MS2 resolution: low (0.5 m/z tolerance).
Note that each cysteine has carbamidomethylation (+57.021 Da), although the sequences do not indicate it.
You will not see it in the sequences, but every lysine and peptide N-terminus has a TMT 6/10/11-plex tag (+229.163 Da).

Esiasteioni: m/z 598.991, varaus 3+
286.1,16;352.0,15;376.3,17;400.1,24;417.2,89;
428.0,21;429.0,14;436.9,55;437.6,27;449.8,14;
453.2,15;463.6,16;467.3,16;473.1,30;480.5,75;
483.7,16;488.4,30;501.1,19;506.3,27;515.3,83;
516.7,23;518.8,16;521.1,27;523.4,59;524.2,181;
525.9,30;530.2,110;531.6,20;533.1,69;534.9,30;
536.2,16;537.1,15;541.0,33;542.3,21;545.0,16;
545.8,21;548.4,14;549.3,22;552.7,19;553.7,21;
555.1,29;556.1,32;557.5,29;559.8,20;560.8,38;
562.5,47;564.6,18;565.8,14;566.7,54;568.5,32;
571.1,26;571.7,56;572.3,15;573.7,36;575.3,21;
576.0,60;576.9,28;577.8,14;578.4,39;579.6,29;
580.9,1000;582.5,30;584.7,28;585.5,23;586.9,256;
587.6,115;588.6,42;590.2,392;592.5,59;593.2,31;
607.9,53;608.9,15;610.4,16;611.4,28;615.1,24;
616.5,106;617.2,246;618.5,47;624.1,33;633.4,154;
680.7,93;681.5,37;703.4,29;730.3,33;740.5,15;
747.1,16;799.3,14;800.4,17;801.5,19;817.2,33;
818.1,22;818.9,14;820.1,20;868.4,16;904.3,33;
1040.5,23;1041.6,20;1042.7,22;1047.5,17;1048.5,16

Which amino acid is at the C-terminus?
Arginine [R].

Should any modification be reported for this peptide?
No modification to report.

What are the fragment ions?
y3: 417.2
y4: 530.2
y5: 617.2
y6: 730.3
y8: 904.3
b3: 616.5
b10²⁺: 633.4
b8-H2O²⁺: 524.2
b9-H2O²⁺: 580.9
b11-H2O²⁺: 680.7
y11²⁺ or b9²⁺: 590.2

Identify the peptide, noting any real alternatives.
CLLSSTSSLSINQR
Match confidence: near certain, 99%

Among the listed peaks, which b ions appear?
b3 and b10.

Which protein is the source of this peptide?
Serine/threonine-protein kinase SCH9 (SCH9, P11792), residues 154 to 167.

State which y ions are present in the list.
y3, y4, y5, y6 and y8.